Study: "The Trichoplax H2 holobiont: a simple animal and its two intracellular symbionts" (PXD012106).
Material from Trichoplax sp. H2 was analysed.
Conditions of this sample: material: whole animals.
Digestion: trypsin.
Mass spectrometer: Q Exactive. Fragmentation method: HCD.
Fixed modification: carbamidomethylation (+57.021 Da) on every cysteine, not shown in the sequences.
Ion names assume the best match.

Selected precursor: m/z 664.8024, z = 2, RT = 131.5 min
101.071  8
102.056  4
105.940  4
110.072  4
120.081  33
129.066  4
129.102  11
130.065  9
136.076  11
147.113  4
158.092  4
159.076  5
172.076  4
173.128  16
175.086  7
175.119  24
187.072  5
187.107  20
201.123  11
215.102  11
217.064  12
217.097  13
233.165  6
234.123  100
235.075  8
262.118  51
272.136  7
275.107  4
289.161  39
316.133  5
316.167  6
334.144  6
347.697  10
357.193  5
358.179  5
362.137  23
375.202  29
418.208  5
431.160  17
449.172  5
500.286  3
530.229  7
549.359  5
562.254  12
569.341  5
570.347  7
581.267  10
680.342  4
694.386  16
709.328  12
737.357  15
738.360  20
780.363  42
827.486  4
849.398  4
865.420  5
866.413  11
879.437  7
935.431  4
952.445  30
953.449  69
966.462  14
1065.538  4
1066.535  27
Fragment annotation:
120.081: imm. F
158.092: y1-NH3
175.119: y1
187.107: a2
215.102: b2
272.136: y2-NH3
289.161: y2
334.144: a3
362.137: b3
431.160: b4-H2O
449.172: b4
530.229: b5-H2O
562.254: y5
709.328: y6
780.363: y7
879.437: y8
966.462: y9
Likeliest peptide: DVM[+15.9949]SVAFSADNR picked at isotope +1
Match probability: 90%
Stretches of unproven order: D1-V2, S8-D10